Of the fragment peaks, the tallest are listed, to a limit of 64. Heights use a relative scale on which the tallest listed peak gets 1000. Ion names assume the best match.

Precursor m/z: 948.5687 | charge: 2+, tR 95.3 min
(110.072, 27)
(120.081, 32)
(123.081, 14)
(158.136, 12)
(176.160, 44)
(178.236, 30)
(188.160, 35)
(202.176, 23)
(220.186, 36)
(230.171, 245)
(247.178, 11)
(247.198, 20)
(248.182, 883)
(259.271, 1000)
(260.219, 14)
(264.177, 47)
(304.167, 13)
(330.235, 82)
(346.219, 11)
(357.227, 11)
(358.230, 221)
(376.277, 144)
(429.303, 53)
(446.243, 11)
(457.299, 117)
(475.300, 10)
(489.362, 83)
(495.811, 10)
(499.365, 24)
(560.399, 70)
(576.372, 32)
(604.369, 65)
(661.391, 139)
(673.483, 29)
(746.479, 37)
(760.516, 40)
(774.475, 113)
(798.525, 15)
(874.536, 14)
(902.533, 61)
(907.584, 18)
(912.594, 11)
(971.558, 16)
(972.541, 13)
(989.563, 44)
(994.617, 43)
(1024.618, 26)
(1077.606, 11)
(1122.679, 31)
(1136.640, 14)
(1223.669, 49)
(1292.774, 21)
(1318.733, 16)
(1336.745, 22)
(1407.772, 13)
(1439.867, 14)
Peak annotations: imm(F) 120.08, whole tag 230.17, internal-VFG 304.17, a1 330.24, b1 358.23, y1 376.28, a2 429.30, internal-FGIQ 446.24, b2 457.30, y2 489.36, y3 560.40, a3 576.37, b3 604.37, b4 661.39, y4 673.48, a5 746.48, y5 760.52, b5 774.48, a6 874.54, b6 902.53, y6 907.58, b7-H2O 971.56, b7-NH3 972.54, b7 989.56, y7 994.62, y8 1122.68, b8 1136.64, b9 1223.67, y10 1292.77, b10-H2O 1318.73, b10 1336.75
Matches:
#1 [TMT6plex]-QVFGIQSFSLAIK[TMT6plex] | 0.99
Modified residues: a TMT 6/10/11-plex tag on the N-terminus and a TMT 6/10/11-plex tag on K13 | Precursor mass error: -3.0 ppm | Cleavages seen: 12 of 12 | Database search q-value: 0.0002 | Protein's organism: Bacillus subtilis | Order taken from the database: none

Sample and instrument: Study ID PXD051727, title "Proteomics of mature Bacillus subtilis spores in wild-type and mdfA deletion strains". The analysed material came from Bacillus subtilis PY79. The digesting enzyme was trypsin. MS used: Orbitrap Fusion.